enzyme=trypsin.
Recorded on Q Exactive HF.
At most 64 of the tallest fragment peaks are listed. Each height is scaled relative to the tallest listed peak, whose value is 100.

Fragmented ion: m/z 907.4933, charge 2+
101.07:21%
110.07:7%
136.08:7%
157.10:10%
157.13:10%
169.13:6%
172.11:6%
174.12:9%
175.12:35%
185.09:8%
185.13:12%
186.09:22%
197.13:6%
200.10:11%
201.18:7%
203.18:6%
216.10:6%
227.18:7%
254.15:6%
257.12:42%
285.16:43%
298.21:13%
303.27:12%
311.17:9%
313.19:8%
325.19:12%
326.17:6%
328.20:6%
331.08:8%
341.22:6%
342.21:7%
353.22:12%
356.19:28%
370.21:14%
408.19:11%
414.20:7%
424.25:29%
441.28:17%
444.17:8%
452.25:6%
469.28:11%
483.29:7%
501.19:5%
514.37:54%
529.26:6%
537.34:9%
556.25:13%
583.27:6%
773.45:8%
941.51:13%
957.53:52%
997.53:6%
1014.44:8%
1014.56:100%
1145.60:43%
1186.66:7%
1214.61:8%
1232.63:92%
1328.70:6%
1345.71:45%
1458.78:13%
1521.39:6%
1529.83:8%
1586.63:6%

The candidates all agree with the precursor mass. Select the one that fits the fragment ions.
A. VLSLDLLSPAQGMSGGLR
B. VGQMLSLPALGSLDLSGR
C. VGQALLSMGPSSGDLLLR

C - VGQALLSMGPSSGDLLLR. b and y ions matched in the spectrum: 1 for A, 4 for B and 14 for C.

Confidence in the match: almost certain, 99%
What each peak is: 101.07 -> imm. Q; 157.10 -> b2; 157.13 -> internal AL-28; 172.11 -> internal QA-28; 175.12 -> y1; 185.09 -> internal PS; 185.13 -> internal AL; 186.09 -> internal GQ; 200.10 -> internal QA; 227.18 -> internal LL; 257.12 -> internal GQA; 285.16 -> b3; 298.21 -> internal ALL; 313.19 -> internal QAL; 328.20 -> a4; 356.19 -> b4; 370.21 -> internal GQAL; 441.28 -> a5; 444.17 -> internal PSSGD; 452.25 -> b5-17; 469.28 -> b5; 514.37 -> y4; 773.45 -> y7; 957.53 -> y9; 997.53 -> y10-17; 1014.56 -> y10; 1145.60 -> y11; 1214.61 -> y12-18; 1232.63 -> y12; 1345.71 -> y13; 1458.78 -> y14; 1529.83 -> y15